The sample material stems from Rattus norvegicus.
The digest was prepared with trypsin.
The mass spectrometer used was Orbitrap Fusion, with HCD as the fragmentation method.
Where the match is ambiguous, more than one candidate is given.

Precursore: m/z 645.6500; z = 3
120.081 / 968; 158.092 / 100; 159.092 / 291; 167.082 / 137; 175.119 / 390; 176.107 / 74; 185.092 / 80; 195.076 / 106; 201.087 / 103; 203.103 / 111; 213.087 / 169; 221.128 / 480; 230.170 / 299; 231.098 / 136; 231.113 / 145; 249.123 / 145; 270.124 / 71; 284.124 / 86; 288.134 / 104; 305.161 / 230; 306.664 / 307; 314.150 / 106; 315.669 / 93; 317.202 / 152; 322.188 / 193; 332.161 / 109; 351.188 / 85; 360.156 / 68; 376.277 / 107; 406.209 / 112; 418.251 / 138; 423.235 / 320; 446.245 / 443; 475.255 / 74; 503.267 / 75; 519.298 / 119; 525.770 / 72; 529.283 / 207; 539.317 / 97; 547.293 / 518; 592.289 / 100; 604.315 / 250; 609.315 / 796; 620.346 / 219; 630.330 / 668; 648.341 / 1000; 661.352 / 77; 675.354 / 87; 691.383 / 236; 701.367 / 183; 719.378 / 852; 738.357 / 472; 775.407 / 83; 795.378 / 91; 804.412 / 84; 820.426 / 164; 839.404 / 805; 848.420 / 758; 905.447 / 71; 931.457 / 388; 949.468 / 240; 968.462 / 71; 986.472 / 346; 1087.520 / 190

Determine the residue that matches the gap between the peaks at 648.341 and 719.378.
Measured gap 71.037 versus residue mass 71.037: a match to alanine (A).

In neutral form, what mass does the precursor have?
1933.928 Da; that is (m/z − 1.00728) times 3.

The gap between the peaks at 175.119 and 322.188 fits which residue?
Observed 147.069, residue mass 147.068, matched to phenylalanine (F).

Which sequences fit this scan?
(tmt)-SETTAETFTEWTFR
Match confidence: confident
Next best: none in contention

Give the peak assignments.
| m/z | ion |
|---|---|
| 120.081 | imm. F |
| 158.092 | y1-NH3 |
| 159.092 | imm. W |
| 175.119 | y1 |
| 185.092 | int. TT-H2O |
| 201.087 | int. AE |
| 203.103 | int. TT |
| 213.087 | int. ET-H2O |
| 221.128 | int. TF-CO |
| 230.170 | cleaved tag |
| 231.098 | int. ET |
| 231.113 | int. TF-H2O |
| 249.123 | int. TF |
| 270.124 | int. WT-H2O |
| 288.134 | int. WT |
| 305.161 | y4(2+) |
| 317.202 | b1 |
| 322.188 | y2 |
| 406.209 | y3-NH3 |
| 418.251 | a2 |
| 423.235 | y3 |
| 446.245 | b2 |
| 519.298 | a3 |
| 529.283 | b3-H2O |
| 547.293 | b3 |
| 592.289 | y4-NH3 |
| 609.315 | y4 |
| 620.346 | a4 |
| 630.330 | b4-H2O |
| 648.341 | b4 |
| 691.383 | a5 |
| 701.367 | b5-H2O |
| 719.378 | b5 |
| 738.357 | y5 |
| 820.426 | a6 |
| 839.404 | y6 |
| 848.420 | b6 |
| 931.457 | b7-H2O |
| 949.468 | b7 |
| 968.462 | y7-H2O |
| 986.472 | y7 |
| 1087.520 | y8 |